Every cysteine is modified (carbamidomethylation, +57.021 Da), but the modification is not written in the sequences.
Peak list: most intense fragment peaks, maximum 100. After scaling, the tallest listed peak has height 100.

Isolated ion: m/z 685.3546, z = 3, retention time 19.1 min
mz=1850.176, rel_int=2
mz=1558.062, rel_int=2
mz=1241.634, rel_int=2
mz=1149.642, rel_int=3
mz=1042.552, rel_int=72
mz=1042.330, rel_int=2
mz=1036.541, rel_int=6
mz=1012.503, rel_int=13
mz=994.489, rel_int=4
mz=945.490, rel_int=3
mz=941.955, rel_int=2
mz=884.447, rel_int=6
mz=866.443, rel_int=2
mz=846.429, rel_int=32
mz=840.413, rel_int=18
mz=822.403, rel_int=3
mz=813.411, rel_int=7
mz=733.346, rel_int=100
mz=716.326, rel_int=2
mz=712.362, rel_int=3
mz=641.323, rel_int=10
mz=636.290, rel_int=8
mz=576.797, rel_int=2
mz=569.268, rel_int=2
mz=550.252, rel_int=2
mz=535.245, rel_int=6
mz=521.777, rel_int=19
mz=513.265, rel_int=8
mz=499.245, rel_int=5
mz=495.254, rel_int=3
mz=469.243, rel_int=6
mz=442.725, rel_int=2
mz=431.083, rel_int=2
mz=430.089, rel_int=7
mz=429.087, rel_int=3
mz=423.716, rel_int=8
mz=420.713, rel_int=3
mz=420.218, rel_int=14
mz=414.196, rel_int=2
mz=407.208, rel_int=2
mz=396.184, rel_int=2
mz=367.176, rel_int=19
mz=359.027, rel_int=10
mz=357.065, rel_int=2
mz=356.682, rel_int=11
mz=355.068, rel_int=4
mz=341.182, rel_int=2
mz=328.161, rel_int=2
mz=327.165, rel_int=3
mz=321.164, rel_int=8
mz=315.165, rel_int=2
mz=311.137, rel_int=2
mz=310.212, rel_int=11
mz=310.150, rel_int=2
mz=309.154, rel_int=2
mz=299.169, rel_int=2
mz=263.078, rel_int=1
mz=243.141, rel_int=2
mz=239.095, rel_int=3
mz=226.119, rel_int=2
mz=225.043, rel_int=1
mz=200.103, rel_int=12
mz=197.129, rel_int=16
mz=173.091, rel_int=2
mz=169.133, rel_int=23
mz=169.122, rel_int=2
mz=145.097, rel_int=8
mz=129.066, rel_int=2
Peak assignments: {"y4": 420.218, "y5": 535.245, "y6": 636.290, "y7": 733.346, "y7(2+)": 367.176, "y8": 846.429, "y8(2+)": 423.716, "y9": 945.490, "y10": 1042.552, "y10(2+)": 521.777, "y12": 1241.634, "b2": 173.091, "b4": 341.182, "b6": 499.245, "b9": 813.411, "b10": 884.447, "b11": 1012.503, "y7-17": 716.326, "y10-17(2+)": 513.265, "y11-18(2+)": 576.797, "b10-18": 866.443, "b11-18": 994.489, "a2": 145.097, "int AG": 129.066, "int PV-28": 169.133, "int PV": 197.129, "int QA": 200.103, "int QP": 226.119, "int VQA": 299.169, "int PVL": 310.212, "int SVQ": 315.165, "int PAGT": 327.165, "int QAQ": 328.161, "int PAGTS": 414.196}
Best match: TAPAGTSVQAQPVLPTDSASR, probability 99%
Cleavages seen: 12 of 20; Protein's organism: Homo sapiens; Neutral mass: 2053.042 Da

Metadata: The biological source of the sample is Homo sapiens. Proteins were digested with trypsin. Fragmentation type: HCD.